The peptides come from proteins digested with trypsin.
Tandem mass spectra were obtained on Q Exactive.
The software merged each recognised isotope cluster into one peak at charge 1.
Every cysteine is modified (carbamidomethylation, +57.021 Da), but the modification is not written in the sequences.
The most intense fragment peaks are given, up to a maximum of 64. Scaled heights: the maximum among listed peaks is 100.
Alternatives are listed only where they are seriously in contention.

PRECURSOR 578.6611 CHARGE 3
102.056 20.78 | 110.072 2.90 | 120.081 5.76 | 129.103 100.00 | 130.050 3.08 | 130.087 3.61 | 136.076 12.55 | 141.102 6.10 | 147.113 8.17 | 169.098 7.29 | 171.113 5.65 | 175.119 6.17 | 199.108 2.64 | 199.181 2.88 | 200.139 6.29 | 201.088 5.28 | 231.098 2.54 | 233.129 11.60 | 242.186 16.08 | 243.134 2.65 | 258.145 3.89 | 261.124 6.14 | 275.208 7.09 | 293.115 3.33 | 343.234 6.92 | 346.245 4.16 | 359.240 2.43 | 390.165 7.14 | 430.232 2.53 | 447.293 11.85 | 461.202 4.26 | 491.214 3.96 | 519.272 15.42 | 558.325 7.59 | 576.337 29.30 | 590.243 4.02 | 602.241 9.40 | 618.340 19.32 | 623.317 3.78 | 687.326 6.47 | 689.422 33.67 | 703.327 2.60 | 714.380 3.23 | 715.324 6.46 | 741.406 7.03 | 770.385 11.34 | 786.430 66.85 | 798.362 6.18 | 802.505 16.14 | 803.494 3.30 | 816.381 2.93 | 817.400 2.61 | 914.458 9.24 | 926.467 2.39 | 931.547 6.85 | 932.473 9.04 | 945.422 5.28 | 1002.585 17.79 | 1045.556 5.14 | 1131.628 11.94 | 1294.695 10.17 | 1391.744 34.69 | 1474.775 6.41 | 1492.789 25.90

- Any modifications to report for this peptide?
  No.

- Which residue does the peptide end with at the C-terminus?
  Lysine (K)

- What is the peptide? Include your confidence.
  LKTPYEAELIETAKK - high, 99%

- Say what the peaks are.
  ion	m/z
imm. E	102.056
y1-H2O	129.103
y1-NH3	130.087
imm. Y	136.076
y1	147.113
int. TP-CO	171.113
int. TP	199.108
int. AK	200.139
int. EA	201.088
int. ET	231.098
int. PY-CO	233.129
b2	242.186
int. EL	243.134
int. PY	261.124
y2	275.208
int. YE	293.115
b3	343.234
y3	346.245
int. PYE	390.165
int. ETAK	430.232
y4	447.293
int. PYEA	461.202
int. TPYE	491.214
y5-H2O	558.325
y5	576.337
int. PYEAE	590.243
y6	689.422
int. PYEAEL	703.327
b6-H2O	714.380
y7	802.505
b8-H2O	914.458
y8	931.547
b8	932.473
y9	1002.585
b9	1045.556
y10	1131.628
y11	1294.695
y12	1391.744
y13-H2O	1474.775
y13	1492.789

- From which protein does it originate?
  Fructose-bisphosphate aldolase, glycosomal (ALD, P07752), residues 18 to 32.

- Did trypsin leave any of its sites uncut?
  2 skipped, after K2 and K14.